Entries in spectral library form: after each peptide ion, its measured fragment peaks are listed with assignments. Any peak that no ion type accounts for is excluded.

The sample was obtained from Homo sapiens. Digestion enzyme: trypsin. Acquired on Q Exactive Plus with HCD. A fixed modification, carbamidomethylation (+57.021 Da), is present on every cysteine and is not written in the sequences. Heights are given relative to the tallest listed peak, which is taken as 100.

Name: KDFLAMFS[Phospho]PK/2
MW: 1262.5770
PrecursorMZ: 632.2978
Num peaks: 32
101.108 4 a1
120.081 23 imm F
129.102 100 y1-18
130.086 6 y1-17
147.113 17 y1
226.119 24 b2-18
226.154 5 y2-18
227.102 18 b2-17
235.107 3 internal DF-28
244.130 25 b2
244.166 47 y2
261.160 3 internal FL
263.104 3 internal DF
313.185 9 y3-98
332.195 4 internal FLA
373.184 4 b3-18
374.168 5 b3-17
391.196 5 b3
447.222 6 internal DFLA
460.255 25 y4-98
487.252 4 b4-17
583.307 38 precursor-98^2
591.292 19 y5-98
662.330 43 y6-98
689.271 6 y5
706.357 3 b6
760.307 15 y6
775.418 20 y7-98
873.391 3 y7
922.480 38 y8-98
1020.461 6 y8
1037.509 47 y9-98
Est. probability: 99%

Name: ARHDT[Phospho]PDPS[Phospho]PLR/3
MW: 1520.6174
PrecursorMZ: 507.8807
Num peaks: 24
110.072 27 imm H
112.087 5 imm R-17
158.092 5 y1-17
175.119 43 y1
185.092 9 internal PD-28
211.118 13 b2-17
213.086 19 internal PD
228.145 15 b2
240.620 5 b4^2
253.093 3 internal HD
282.138 45 b5-98^2
294.165 3 internal RH
325.157 28 y5^2
330.664 9 b6-98^2
365.205 10 b3
368.229 4 y3-17
385.256 26 y3
388.178 51 b7-98^2
437.163 3 b7^2
454.276 10 y4-98
480.231 23 b4
551.330 100 y5-98
563.268 45 b5-98
649.307 10 y5
Est. probability: 99%